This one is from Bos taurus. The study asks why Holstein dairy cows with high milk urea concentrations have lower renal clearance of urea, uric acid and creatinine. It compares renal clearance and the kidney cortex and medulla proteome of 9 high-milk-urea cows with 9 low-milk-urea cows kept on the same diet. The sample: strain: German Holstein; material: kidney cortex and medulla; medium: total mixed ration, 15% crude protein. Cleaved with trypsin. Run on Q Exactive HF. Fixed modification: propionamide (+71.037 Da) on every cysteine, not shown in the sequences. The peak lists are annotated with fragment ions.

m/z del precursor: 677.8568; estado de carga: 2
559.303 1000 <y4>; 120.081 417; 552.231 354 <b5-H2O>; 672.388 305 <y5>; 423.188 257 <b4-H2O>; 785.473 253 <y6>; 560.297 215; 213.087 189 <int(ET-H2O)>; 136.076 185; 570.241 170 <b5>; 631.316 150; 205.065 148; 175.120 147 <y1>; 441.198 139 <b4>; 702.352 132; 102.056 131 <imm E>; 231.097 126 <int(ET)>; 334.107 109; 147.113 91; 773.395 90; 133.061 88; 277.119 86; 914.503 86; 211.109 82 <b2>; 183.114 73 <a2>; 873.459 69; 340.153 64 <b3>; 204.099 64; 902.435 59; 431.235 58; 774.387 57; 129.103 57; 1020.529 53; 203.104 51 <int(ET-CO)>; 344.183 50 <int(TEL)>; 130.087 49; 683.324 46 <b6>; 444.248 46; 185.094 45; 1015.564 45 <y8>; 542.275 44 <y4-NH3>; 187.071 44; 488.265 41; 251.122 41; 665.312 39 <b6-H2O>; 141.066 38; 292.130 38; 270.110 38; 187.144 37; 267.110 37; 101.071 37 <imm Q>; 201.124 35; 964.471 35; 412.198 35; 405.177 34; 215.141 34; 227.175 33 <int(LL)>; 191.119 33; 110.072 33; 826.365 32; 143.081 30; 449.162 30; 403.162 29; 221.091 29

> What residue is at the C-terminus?
Arginine [R].

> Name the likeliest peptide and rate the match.
(-17.03)-QVETELLPCLR - 0.99
Likely co-fragmented peptide: GDFELQGYAFEAAAEQQR [z=3] - y3 (431.235); y5 (631.316); y6 (702.352); y7 (773.395); y8 (902.435)